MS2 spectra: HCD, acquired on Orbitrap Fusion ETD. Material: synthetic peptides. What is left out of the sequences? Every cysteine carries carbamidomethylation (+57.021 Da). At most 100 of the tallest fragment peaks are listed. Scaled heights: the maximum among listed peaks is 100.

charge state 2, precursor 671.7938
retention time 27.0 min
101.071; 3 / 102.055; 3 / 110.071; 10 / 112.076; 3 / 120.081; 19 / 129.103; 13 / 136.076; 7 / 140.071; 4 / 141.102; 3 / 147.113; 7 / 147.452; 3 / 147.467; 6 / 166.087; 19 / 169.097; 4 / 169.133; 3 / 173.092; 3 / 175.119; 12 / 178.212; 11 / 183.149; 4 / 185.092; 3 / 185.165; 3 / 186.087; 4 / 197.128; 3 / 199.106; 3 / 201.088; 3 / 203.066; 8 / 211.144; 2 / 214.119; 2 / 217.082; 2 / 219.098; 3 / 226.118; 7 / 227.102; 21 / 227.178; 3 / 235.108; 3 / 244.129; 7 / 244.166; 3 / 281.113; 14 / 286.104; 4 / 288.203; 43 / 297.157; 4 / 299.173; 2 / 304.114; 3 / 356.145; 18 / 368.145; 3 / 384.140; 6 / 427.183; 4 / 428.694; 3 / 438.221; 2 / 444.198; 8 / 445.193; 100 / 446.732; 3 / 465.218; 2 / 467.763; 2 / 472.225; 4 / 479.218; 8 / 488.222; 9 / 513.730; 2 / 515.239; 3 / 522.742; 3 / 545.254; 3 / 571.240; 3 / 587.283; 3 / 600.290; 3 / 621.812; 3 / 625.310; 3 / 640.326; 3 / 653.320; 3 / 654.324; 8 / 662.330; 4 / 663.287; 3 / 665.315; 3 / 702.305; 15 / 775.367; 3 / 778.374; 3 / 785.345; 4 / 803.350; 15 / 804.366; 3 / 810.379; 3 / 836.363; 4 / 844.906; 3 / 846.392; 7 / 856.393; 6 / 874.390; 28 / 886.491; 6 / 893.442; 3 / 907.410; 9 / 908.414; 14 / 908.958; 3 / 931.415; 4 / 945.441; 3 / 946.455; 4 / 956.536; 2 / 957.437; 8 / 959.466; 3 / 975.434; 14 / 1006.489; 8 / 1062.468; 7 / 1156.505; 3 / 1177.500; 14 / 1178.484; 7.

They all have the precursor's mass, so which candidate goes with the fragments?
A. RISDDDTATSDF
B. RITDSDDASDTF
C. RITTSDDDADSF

Choice A, RISDDDTATSDF.

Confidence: 0.99
Annotated peaks: 120.081 -> imm. F; 166.087 -> y(1); 281.113 -> y(2); 286.104 -> internal TSD-H2O; 304.114 -> internal TSD; 368.145 -> y(3); 428.694 -> b(8)-H2O++; 479.218 -> b(9)-H2O++; 488.222 -> b(9)++; 587.283 -> b(5); 702.305 -> b(6); 775.367 -> a(7); 785.345 -> b(7)-H2O; 803.350 -> b(7); 804.366 -> b(7) 13C; 846.392 -> a(8); 874.390 -> b(8); 975.434 -> b(9); 1062.468 -> b(10); 1177.500 -> b(11); 1178.484 -> b(11) 13C